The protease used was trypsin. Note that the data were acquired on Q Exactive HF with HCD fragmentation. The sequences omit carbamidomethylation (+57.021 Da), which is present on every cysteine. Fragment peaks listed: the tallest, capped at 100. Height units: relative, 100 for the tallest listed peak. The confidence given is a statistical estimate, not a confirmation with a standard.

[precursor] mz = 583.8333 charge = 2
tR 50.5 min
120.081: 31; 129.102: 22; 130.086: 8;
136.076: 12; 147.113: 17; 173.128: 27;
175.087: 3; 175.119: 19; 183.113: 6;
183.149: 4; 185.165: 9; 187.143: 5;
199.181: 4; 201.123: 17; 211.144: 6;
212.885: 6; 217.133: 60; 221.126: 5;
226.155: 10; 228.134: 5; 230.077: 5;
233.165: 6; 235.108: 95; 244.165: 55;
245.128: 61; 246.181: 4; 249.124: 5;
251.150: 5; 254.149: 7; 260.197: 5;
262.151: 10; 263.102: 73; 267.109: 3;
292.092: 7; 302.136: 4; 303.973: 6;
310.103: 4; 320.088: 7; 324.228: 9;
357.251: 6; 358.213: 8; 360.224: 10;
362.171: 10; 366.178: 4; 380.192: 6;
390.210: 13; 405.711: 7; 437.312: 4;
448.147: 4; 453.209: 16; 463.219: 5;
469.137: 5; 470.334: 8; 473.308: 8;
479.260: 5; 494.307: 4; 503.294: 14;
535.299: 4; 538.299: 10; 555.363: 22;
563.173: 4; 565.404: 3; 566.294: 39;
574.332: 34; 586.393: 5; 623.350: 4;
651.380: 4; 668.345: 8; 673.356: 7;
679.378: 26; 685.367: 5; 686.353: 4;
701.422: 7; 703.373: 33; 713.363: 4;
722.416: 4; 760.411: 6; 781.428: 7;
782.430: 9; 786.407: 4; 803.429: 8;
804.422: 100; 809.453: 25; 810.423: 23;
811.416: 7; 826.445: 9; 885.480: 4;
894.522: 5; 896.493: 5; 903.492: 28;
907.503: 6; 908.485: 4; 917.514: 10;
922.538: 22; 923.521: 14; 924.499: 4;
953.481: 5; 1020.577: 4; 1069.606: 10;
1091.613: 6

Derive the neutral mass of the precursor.
Neutral mass = 2 × (m/z − 1.00728) = 1165.652 Da.

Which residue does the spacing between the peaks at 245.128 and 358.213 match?
Spacing 113.085 -> leucine or isoleucine (L/I), residue mass 113.084.

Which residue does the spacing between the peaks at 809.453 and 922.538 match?
The distance between the peaks is 113.085, which fits the residue mass of leucine or isoleucine (L/I), 113.084.

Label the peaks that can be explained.
y1 147.11, y2 244.17, y3 357.25, y4 494.31, y5 623.35, y6 722.42, y7 809.45, y8 922.54, y9 1069.61, y9^2 535.30, b2 245.13, b3 358.21, b6 673.36, b7 810.42, b7^2 405.71, y1-H2O 129.10, y1-NH3 130.09, y2-H2O 226.16, a2 217.13, int(VEH) 366.18, int(EHI) 380.19, int(SVEH) 453.21, int(VEHI) 479.26, F immonium 120.08

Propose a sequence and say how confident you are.
PFISVEHIPK (confident)

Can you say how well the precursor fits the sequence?
A theoretical m/z of 583.8320 puts the error at +2.1 ppm.

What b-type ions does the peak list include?
b2, b3, b6 and b7.